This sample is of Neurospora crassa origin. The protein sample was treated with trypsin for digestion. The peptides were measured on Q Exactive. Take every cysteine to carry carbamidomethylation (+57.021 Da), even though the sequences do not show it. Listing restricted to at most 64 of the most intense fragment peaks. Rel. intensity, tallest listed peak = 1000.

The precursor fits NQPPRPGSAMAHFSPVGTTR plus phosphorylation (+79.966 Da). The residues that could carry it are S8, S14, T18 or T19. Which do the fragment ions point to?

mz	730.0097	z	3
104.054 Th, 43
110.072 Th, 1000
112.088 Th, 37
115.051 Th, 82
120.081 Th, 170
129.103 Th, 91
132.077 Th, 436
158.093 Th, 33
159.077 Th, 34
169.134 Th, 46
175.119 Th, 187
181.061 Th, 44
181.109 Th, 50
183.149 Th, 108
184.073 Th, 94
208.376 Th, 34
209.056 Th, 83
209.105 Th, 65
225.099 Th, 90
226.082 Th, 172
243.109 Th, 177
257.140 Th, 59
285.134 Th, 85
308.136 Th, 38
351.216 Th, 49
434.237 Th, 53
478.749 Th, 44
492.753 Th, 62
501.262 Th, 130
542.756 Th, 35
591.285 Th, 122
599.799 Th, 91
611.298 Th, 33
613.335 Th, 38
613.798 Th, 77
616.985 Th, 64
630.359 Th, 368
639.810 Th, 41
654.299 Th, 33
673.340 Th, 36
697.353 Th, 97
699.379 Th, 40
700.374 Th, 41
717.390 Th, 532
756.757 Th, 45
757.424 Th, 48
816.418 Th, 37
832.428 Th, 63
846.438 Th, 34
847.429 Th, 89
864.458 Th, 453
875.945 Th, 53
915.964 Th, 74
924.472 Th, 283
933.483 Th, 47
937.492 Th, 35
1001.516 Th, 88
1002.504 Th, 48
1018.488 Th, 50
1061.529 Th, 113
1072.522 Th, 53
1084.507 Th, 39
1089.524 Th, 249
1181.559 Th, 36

The residue carrying it is S8: NQPPRPGS(ph)AMAHFSPVGTTR. Putting the modification on S8 matches y9++ at 501.262, y7+ at 717.390 and y8+ at 864.458; putting it on S14 does not. Checked against y6+ at 630.359, y7+ at 717.390 and y8+ at 864.458: S8 fits, no fit for T18. The modification must be on S8, not on T19, to fit y6+ at 630.359, y7+ at 717.390 and y8+ at 864.458.

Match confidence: near certain, 99%
Identified fragments: 104.054 imm M, 110.072 imm H, 112.088 imm R-NH3, 120.081 imm F, 158.093 y1-NH3+, 159.077 GT internal, 175.119 y1+, 181.109 AH-CO internal, 209.105 AH internal, 225.099 b2-H2O+, 226.082 b2-NH3+, 243.109 b2+, 257.140 HF-CO internal, 285.134 HF internal, 351.216 PPR internal, 434.237 y4+, 492.753 y9-NH3++, 501.262 y9++, 613.335 y6-NH3+, 613.798 b12-H3PO4++, 630.359 y6+, 673.340 b6-NH3+, 697.353 precursor-H3PO4+++, 699.379 y7-H2O+, 717.390 y7+, 816.418 b8-H3PO4+, 847.429 y8-NH3+, 864.458 y8+, 875.945 y17-H3PO4++, 924.472 y18-H3PO4++, 1001.516 y9+, 1018.488 b10-H3PO4+, 1089.524 b11-H3PO4+